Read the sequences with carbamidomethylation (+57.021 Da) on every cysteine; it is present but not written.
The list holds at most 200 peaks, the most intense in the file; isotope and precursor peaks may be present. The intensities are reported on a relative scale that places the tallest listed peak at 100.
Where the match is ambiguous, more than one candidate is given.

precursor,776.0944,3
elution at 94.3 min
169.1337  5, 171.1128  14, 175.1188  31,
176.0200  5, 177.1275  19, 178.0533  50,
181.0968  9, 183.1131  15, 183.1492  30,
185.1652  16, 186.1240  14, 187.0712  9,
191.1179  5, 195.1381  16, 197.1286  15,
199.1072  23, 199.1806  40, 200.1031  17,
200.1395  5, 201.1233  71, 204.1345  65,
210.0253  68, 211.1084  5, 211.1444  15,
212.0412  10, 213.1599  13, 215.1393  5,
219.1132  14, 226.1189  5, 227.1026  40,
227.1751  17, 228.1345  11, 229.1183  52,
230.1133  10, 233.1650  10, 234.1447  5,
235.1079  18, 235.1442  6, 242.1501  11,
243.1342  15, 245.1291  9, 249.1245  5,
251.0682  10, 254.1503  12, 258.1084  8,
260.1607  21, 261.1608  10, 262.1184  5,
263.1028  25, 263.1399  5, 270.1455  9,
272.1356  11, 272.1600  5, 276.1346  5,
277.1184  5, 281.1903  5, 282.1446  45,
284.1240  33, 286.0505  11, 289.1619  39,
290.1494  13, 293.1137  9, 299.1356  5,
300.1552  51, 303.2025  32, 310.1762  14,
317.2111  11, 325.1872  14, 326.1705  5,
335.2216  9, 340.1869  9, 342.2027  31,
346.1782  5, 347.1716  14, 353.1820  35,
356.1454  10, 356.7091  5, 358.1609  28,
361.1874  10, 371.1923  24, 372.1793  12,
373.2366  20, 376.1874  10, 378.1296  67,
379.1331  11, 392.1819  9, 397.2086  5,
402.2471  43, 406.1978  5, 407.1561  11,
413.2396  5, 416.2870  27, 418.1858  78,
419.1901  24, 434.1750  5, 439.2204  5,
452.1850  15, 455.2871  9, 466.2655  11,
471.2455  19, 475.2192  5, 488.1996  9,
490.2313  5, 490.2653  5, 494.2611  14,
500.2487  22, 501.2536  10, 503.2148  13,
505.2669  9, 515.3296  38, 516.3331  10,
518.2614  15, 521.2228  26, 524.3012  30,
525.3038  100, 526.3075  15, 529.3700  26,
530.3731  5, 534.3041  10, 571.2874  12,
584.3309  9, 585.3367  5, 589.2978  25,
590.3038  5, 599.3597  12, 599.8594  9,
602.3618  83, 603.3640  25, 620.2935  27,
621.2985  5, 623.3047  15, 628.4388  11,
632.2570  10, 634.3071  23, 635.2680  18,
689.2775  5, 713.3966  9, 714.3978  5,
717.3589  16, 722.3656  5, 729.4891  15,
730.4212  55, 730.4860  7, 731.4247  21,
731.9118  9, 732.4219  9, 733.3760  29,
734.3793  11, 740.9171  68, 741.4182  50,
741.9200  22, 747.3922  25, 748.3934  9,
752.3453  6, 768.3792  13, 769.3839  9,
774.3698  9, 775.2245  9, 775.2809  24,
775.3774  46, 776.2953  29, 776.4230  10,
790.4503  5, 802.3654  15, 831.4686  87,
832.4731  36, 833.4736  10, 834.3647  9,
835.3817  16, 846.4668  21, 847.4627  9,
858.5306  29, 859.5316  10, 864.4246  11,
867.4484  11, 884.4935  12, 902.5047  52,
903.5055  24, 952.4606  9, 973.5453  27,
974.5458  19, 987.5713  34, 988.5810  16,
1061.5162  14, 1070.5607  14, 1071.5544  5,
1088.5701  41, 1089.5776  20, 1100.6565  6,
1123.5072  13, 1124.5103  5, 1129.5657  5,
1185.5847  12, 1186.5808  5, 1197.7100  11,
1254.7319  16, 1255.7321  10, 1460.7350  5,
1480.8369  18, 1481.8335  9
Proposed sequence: IIDLEYVPEGPIEETVLLVGK
Confidence: probable
PTMs: none; Calculated mass: 2325.2719 Da; Precursor error: -4.5 ppm; Share of listed intensity explained: 19%; Bonds covered: 17 of 20; Measured neutral mass: 2325.261 Da
Explained peaks:
mz,ion
204.13,y2
303.20,y3
416.29,y4
529.37,y5
628.44,y6
729.49,y7
858.53,y8
987.57,y9
1100.66,y10
1197.71,y11
599.36,y11^2+
1254.73,y12
1480.84,y14
740.92,y14^2+
790.45,y15^2+
227.18,b2
342.20,b3
455.29,b4
584.33,b5
747.39,b6
846.47,b7
186.12,y2-H2O
731.91,y14-H2O^2+
199.18,a2
530.37,y5 isotope
585.34,b5 isotope
599.86,y11^2+ isotope
730.49,y7 isotope
741.42,y14^2+ isotope
741.92,y14^2+ 2nd isotope
748.39,b6 isotope
847.46,b7 isotope
859.53,y8 isotope
988.58,y9 isotope
1255.73,y12 isotope
1481.83,y14 isotope
Looks chimeric with: EVAAFAQFGSDLDAATQSLLNR, 3+, precursor 775.39. Ions: y1 175.12, b2 229.12, y2 289.16, b3 300.16, b4 371.19, y3 402.25, y4 515.33, b5 518.26, b6 589.30, y5 602.36, b7 717.36, y6 730.42, y7 831.47, b8 864.42, y8 902.50, y9 973.55, y10 1088.57, b11 1123.51, y14 1460.74

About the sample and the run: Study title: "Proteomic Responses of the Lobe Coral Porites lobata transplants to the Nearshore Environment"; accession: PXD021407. The sample was prepared from Porites lobata. Sample details: material: coral fragment; extract: host S9 post-mitochondrial protein fraction, tryptic digest. The proteins underwent trypsin digestion. Instrument and fragmentation method: Q Exactive, HCD.